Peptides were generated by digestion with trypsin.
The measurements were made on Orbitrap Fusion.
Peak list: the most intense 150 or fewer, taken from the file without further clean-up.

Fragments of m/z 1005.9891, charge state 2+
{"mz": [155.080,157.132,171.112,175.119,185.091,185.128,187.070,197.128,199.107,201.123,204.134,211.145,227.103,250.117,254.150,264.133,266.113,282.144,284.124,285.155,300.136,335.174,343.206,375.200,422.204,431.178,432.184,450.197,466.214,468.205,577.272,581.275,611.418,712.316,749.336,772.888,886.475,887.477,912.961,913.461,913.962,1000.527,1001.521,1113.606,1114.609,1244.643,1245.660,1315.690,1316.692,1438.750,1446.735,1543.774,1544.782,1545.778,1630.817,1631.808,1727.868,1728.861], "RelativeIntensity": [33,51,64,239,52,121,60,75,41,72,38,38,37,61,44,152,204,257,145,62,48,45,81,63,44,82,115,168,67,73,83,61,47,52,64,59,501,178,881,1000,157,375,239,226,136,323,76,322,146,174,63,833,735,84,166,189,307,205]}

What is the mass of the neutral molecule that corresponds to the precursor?
By the relation M = (m/z − 1.00728) × 2, M is 2009.964 Da.

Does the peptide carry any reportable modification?
None to report.

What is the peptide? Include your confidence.
EGPPSPMAMINPVIMAAER (0.99)

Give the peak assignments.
[(155.080, "internal-GP"), (175.119, "y1"), (185.091, "internal-PS"), (187.070, "b2"), (197.128, "internal-PV"), (264.133, "internal-PPS-H2O"), (266.113, "b3-H2O"), (282.144, "internal-PPS"), (284.124, "b3"), (300.136, "internal-PMA"), (375.200, "y3"), (431.178, "internal-PMAM"), (450.197, "b5-H2O"), (468.205, "b5"), (577.272, "y5"), (581.275, "internal-PPSPMA"), (749.336, "b8-H2O"), (886.475, "y8"), (887.477, "y8+i"), (912.961, "y17^2"), (913.461, "y17^2+i"), (913.962, "y17^2+2i"), (1000.527, "y9"), (1113.606, "y10"), (1114.609, "y10+i"), (1244.643, "y11"), (1315.690, "y12"), (1316.692, "y12+i"), (1446.735, "y13"), (1543.774, "y14"), (1544.782, "y14+i"), (1545.778, "y14+2i"), (1630.817, "y15"), (1631.808, "y15+i"), (1727.868, "y16"), (1728.861, "y16+i")]

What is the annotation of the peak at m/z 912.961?
It is y17^2 at m/z 912.961: the last 17 residues (PPSPMAMINPVIMAAER), charge 2+.

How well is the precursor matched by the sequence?
The deviation from the calculated m/z of 1005.9941 is -5.0 ppm.

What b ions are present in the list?
b2, b3 and b5.

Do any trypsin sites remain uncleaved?
No missed sites.